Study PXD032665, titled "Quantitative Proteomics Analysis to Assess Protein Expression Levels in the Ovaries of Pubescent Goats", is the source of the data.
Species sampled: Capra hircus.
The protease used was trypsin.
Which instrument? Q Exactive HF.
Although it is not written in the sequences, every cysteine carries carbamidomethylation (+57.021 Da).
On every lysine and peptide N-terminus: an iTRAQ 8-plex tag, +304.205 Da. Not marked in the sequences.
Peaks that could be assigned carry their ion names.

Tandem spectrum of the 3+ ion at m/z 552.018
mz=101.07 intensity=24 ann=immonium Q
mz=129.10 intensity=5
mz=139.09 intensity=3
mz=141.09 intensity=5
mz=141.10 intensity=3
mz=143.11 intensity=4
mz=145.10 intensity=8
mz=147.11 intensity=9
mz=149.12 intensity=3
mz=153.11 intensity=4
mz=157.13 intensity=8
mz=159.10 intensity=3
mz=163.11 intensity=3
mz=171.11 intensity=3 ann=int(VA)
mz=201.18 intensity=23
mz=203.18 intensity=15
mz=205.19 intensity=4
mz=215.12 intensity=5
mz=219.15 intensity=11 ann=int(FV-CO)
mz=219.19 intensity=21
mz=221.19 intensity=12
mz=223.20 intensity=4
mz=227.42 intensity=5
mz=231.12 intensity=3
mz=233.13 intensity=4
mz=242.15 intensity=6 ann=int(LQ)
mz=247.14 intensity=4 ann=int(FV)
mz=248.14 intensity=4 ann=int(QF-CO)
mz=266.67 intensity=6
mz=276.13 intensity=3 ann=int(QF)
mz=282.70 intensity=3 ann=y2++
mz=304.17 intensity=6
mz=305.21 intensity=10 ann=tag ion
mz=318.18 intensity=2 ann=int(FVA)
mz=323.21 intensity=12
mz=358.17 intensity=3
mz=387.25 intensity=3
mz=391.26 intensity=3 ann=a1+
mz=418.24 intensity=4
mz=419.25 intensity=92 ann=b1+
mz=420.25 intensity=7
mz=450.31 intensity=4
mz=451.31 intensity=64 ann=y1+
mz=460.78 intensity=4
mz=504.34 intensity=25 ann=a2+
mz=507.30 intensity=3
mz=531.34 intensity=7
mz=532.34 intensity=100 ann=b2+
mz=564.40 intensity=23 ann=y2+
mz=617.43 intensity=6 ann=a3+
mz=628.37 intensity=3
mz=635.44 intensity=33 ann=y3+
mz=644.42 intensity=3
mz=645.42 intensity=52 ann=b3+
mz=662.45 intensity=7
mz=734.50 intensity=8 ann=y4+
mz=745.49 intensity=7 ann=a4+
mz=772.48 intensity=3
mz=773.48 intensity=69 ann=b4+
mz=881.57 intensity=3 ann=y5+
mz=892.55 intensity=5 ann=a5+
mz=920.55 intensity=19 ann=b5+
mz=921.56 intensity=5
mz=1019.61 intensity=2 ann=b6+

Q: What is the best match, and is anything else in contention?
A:
* NILQFVAIK	very high

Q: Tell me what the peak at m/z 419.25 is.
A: It is b1+ at m/z 419.25: the first residue (N), charge 1+.

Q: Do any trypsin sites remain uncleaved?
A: Missed cleavages: none.

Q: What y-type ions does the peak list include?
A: y1, y2, y3, y4 and y5.

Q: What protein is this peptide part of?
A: ADP-ribose pyrophosphatase, mitochondrial (NUDT9, A0A452FDJ0), residues 195 to 203; the same sequence is also encoded elsewhere (other genes: 1).